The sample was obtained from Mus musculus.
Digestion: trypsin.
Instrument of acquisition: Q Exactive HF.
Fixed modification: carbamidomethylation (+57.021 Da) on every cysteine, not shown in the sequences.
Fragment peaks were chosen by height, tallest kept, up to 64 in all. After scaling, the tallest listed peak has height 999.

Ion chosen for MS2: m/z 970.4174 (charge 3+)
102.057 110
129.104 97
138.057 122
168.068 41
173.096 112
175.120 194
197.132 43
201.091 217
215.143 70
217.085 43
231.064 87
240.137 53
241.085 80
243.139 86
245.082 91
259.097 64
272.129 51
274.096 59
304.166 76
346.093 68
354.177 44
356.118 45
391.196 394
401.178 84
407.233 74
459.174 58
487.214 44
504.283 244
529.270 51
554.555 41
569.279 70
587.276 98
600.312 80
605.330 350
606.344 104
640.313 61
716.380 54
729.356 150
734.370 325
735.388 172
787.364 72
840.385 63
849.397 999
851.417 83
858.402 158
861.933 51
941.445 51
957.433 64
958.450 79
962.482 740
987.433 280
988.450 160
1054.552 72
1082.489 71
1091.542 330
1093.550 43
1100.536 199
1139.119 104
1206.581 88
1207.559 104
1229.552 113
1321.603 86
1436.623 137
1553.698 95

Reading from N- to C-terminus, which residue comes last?
R (arginine).

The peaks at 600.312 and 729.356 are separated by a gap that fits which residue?
The distance between the peaks is 129.044, which fits the residue mass of glutamate (E), 129.043.

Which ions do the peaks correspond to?
175.12 y1; 304.17 y2; 391.20 y3; 504.28 y4; 605.33 y5; 734.37 y6; 849.40 y7; 962.48 y8; 1091.54 y9; 1206.58 y10; 1321.60 y11; 1436.62 y12; 201.09 b2; 272.13 b3; 401.18 b4; 529.27 b5; 600.31 b6; 729.36 b7; 858.40 b8; 987.43 b9; 1100.54 b10; 1229.55 b11; 840.39 b8-H2O; 1082.49 b10-H2O; 173.10 a2; 217.09 internal SE; 231.06 internal DD; 346.09 internal DDD; 459.17 internal AEEE; 102.06 imm E

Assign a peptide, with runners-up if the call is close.
AEAEKAEEELEEDDDDELDETLSER
Estimated probability: 99%

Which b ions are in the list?
b2, b3, b4, b5, b6, b7, b8, b9, b10 and b11.

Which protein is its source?
Mitochondrial import receptor subunit TOM22 homolog (Tomm22, Q9CPQ3), residues 23 to 47.

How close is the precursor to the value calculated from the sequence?
The theoretical value, m/z 970.4108, yields a relative error of +6.8 ppm.